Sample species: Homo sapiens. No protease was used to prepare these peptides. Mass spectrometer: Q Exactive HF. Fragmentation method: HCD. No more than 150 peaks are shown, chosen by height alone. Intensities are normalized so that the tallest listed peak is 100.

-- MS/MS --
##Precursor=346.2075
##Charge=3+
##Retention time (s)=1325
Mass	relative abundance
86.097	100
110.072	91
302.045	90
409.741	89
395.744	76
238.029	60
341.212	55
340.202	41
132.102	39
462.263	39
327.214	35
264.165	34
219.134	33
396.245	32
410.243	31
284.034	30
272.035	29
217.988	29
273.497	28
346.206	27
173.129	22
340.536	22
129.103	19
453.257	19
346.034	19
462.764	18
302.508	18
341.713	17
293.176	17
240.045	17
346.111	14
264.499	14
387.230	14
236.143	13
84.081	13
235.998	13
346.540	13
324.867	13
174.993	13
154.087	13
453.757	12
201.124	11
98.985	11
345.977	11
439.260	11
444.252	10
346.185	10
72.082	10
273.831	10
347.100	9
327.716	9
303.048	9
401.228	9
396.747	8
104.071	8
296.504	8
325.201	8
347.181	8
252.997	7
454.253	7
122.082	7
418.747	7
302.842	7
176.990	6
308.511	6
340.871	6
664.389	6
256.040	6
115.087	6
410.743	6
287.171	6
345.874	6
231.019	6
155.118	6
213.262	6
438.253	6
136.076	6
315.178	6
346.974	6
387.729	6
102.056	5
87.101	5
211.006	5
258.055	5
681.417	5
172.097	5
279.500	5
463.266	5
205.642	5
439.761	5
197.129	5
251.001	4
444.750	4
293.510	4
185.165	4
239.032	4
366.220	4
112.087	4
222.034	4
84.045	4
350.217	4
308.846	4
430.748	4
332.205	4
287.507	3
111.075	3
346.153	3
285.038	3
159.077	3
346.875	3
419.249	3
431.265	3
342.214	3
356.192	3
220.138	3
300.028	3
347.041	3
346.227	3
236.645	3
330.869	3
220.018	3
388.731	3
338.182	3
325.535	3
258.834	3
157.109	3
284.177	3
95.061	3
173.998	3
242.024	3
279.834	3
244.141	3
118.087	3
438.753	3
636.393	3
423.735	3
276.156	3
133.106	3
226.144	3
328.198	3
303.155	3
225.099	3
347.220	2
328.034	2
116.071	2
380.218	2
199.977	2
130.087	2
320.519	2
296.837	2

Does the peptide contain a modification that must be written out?
No.

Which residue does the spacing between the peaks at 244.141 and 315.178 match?
Gap of 71.037 observed, consistent with residue mass 71.037 for alanine (A).

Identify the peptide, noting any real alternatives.
RSARPLHSL (near certain)

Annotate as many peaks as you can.
132.102  y1
219.134  y2
356.192  y3
244.141  b2
315.178  b3
236.143  b4^2
681.417  b6
341.212  b6^2
409.741  b7^2
453.257  b8^2
201.124  y2-H2O
338.182  y3-H2O
454.253  b4-NH3
276.156  b5-NH3^2
664.389  b6-NH3
332.205  b6-H2O^2
401.228  b7-NH3^2
444.252  b8-H2O^2
340.202  precursor-H2O^3
346.206  precursor^3
325.201  ARP internal
86.097  imm(L/I)
110.072  imm(H)
112.087  imm(R-NH3)
87.101  imm(L/I) M+1
111.075  imm(H) M+1
133.106  y1 M+1
220.138  y2 M+1
236.645  b4^2 M+1
340.536  precursor-H2O^3 M+1
340.871  precursor-H2O^3 M+2
341.713  b6^2 M+1
342.214  b6^2 M+2
346.540  precursor^3 M+1
346.875  precursor^3 M+2
410.243  b7^2 M+1
410.743  b7^2 M+2
444.750  b8-H2O^2 M+1
453.757  b8^2 M+1

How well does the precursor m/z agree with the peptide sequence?
m/z calculated: 346.2052. Resulting error: +6.7 ppm.

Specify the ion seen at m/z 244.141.
m/z 244.141 represents b2, namely the first 2 residues (RS), charge 1+.

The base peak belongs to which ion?
What appears at m/z 86.097 is imm(L/I), namely the immonium ion of leucine or isoleucine.

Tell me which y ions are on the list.
y1, y2 and y3.